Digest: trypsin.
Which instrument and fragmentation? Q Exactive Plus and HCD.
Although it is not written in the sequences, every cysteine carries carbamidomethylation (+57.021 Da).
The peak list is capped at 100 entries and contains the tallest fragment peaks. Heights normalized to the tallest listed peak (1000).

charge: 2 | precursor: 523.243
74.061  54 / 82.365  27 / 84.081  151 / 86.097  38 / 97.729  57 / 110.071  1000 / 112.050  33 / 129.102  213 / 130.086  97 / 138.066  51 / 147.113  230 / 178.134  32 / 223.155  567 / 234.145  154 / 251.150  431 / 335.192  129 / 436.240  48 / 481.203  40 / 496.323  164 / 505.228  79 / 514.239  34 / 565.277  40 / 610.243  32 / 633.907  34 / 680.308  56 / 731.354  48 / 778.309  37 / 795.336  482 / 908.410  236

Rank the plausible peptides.
HLN(deam)DETTSK (99%)

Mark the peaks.
147.113  y1
234.145  y2
335.192  y3
436.240  y4
565.277  y5
680.308  y6
795.336  y7
908.410  y8
251.150  b2
481.203  b4
610.243  b5
129.102  y1-H2O
130.086  y1-NH3
778.309  y7-NH3
223.155  a2
514.239  precursor-H2O^2
74.061  imm. T
84.081  imm. K-NH3
86.097  imm. L/I
110.071  imm. H

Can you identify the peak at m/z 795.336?
m/z 795.336 is y7: the last 7 residues (NDETTSK), charge 1+.

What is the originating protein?
CYFIP-related Rac1 interactor B (CYRIB, Q9NUQ9), residues 309 to 317.